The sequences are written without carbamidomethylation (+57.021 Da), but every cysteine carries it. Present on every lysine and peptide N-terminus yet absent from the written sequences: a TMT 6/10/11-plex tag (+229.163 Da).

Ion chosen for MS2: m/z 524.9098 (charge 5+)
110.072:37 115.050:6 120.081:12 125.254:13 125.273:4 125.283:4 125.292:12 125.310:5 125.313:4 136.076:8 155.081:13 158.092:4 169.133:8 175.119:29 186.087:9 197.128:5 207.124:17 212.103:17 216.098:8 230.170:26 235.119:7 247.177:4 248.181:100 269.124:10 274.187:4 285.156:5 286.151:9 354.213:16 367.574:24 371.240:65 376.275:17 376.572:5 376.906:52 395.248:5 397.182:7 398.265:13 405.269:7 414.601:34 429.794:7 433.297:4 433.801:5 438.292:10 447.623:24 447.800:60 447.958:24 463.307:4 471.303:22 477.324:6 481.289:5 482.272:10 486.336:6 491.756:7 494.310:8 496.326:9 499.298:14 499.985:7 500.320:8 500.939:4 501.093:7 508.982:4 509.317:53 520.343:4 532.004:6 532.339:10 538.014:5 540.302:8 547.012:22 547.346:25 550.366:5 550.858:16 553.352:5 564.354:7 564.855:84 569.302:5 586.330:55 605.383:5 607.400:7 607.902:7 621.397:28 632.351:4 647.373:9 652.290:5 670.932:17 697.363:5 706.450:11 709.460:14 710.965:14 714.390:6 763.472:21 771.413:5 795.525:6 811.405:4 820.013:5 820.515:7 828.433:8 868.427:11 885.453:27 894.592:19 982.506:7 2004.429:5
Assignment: KHAVPHLVANLPGGGQSQPVR
Confidence: secure
PTMs: only the fixed ones | Monoisotopic mass: 2619.5127 Da | Intensity explained: 69% | Bonds covered: 18 of 20 | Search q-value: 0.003 | Organism: Gadus morhua | Neutral mass: 2619.513 Da | Order not fixed by the main ion series: K1-A3
Marked peaks:
mz,ion
175.119,y1
274.187,y2
371.240,y3
499.298,y4
586.330,y5
714.390,y6
771.413,y7
828.433,y8
885.453,y9
982.506,y10
491.756,y10²⁺
795.525,b3
398.265,b3²⁺
894.592,b4
447.800,b4²⁺
496.326,b5²⁺
564.855,b6²⁺
376.906,b6³⁺
621.397,b7²⁺
414.601,b7³⁺
670.932,b8²⁺
447.623,b8³⁺
706.450,b9²⁺
471.303,b9³⁺
763.472,b10²⁺
509.317,b10³⁺
820.013,b11²⁺
547.012,b11³⁺
158.092,y1-NH3
354.213,y3-NH3
481.289,y4-H2O
482.272,y4-NH3
569.302,y5-NH3
285.156,y5-NH3²⁺
697.363,y6-NH3
811.405,y8-NH3
868.427,y9-NH3
115.050,GG internal
155.081,PG internal
169.133,VP-CO internal
186.087,AN internal
197.128,VP internal
207.124,PH-CO internal
212.103,PGG internal
216.098,QS internal
235.119,PH internal
269.124,PGGG internal
397.182,PGGGQ internal
632.351,PHLVAN internal
110.072,imm(H)
230.170,tag ion
447.958,b8³⁺+i
547.346,b11³⁺+i
820.515,b11²⁺+i

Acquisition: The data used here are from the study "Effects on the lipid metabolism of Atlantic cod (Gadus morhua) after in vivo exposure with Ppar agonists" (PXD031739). This one is from Gadus morhua. Conditions of this sample: material: liver. The proteins underwent trypsin digestion. Instrument: Q Exactive, HCD.